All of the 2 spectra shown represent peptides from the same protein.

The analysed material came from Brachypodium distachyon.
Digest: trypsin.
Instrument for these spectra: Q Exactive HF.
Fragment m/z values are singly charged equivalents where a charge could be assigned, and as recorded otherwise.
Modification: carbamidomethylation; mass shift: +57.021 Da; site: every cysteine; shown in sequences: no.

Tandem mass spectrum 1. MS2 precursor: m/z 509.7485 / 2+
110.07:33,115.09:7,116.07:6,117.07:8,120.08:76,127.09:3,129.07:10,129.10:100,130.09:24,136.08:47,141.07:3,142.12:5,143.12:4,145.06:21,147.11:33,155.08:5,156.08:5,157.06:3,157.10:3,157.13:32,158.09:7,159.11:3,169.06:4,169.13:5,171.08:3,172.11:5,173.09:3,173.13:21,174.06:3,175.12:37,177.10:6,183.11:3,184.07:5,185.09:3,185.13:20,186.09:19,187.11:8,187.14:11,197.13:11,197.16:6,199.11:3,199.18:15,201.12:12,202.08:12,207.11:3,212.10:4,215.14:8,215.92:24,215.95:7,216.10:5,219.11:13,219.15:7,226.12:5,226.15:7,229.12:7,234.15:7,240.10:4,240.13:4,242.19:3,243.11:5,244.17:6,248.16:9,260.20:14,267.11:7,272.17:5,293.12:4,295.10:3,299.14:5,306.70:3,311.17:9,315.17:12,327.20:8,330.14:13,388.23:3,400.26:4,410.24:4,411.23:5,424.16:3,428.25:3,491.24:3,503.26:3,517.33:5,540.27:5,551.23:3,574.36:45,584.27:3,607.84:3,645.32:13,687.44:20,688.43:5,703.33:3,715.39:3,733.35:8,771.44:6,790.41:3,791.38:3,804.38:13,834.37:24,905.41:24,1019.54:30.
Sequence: IAMYEYTK, probability 99%
Fragment ions: 129.10 y1-H2O; 130.09 y1-NH3; 136.08 Y immonium; 147.11 y1; 157.13 a2; 185.13 b2; 248.16 y2; 411.23 y3; 424.16 MYE internal; 540.27 y4; 703.33 y5; 834.37 y6; 905.41 y7

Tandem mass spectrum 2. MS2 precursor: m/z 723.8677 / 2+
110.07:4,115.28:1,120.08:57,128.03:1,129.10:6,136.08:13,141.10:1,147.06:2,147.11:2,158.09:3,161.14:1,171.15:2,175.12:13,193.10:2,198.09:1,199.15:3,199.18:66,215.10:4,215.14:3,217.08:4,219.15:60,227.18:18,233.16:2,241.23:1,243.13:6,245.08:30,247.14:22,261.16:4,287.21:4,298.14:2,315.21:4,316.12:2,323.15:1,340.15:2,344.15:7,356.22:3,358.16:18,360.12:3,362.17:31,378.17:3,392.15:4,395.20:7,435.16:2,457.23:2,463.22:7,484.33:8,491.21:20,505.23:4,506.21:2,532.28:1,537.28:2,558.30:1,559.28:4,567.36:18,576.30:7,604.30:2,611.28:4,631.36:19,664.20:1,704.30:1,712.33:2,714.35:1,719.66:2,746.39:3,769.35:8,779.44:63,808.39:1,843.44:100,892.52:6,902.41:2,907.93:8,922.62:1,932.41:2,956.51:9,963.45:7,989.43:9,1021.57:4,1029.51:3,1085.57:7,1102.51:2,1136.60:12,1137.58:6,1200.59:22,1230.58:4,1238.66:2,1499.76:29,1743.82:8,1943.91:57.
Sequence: FVDELPDM(ox)PVLR, probability 99%
Fragment ions: 120.08 F immonium; 158.09 y1-NH3; 175.12 y1; 215.10 VD internal; 215.14 EL-CO internal; 217.08 DE-CO internal; 219.15 a2; 243.13 EL internal; 245.08 DE internal; 247.14 b2; 340.15 DEL-H2O internal; 344.15 VDE internal; 358.16 DEL internal; 360.12 PDM(ox) internal; 362.17 b3; 457.23 VDEL internal; 463.22 a4; 484.33 y4; 491.21 b4; 567.36 y5-CH4SO; 604.30 b5; 631.36 y5; 746.39 y6; 779.44 y7-CH4SO; 843.44 y7; 892.52 y8-CH4SO; 956.51 y8; 1021.57 y9-CH4SO; 1085.57 y9; 1136.60 y10-CH4SO; 1200.59 y10

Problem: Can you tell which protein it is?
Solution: Plastocyanin-like domain-containing protein (LOC100839694, I1HBL0).

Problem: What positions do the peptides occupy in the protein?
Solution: FVDELPDMPVLR (42-53), IAMYEYTK (431-438).

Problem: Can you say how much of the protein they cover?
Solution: Coverage = 20/615 residues = 3%.